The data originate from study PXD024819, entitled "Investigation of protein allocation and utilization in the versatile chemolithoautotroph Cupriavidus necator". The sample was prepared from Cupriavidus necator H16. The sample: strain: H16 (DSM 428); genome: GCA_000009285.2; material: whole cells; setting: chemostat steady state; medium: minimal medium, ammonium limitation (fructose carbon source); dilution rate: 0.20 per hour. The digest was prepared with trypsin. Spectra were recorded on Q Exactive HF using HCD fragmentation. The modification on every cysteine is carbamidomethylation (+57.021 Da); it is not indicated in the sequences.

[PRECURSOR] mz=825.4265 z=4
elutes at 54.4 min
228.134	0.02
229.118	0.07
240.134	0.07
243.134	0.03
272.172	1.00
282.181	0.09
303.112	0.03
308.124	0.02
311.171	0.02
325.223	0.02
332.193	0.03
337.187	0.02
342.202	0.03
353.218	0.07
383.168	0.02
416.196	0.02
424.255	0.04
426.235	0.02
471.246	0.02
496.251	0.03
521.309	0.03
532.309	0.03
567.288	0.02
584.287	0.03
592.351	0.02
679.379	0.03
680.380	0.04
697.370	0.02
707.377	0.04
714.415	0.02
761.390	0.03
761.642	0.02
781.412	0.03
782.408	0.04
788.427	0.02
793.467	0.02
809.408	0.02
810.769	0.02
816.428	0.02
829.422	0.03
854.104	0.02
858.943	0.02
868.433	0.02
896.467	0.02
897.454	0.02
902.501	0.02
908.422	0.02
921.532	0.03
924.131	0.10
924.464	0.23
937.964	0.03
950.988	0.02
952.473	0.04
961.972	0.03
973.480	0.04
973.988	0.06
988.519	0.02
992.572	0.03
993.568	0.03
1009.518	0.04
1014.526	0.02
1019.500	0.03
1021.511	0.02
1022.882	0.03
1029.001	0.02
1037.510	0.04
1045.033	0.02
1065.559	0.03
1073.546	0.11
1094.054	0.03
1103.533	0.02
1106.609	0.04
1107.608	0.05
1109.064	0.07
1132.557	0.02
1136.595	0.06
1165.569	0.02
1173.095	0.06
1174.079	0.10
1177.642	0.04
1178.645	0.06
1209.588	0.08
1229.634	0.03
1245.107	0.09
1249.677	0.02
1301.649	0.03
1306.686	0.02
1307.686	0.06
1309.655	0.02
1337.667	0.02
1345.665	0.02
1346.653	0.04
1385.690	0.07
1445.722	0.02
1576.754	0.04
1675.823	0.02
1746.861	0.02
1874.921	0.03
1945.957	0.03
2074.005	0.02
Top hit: ASVPAIAACLQAGAAVMVTSHLGRPQEGAPDPR (almost certain, 99%)
Mods: only the fixed ones; Theoretical neutral mass: 3297.6710 Da; Precursor mass error: +1.8 ppm; Share of listed intensity explained: 49%; Bond coverage: 16 of 32; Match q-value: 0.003; Order taken from the database: A1-V3, P4-A5, I6-A8, T19-P25, Q26-E27, G28-D31, P32-R33
Assignments:
b3-H2O 240.134
y2 272.172
internal-PAI 282.181
internal-AAC 303.112
b4-H2O 337.187
internal-PAIA 353.218
internal-IAAC 416.196
internal-PAIAA 424.255
b5 426.235
b6-H2O 521.309
internal-PAIAAC 584.287
b7-H2O 592.351
y23+++ 782.408
y15++ 809.408
b25+++ 810.769
y16++ 858.943
b27+++ 896.467
y17++ 924.464
y18++ 973.988
y19++ 1009.518
y30+++ 1014.526
y20++ 1045.033
y21++ 1073.546
y22++ 1109.064
y23++ 1173.095
y24++ 1229.634
y25++ 1309.655
Likely also present: DLLEANAQIFTVQGK (2+, m/z 823.94): b2 229.118, y3 332.193, b3 342.202, b4 471.246, y5 532.309, y6 679.379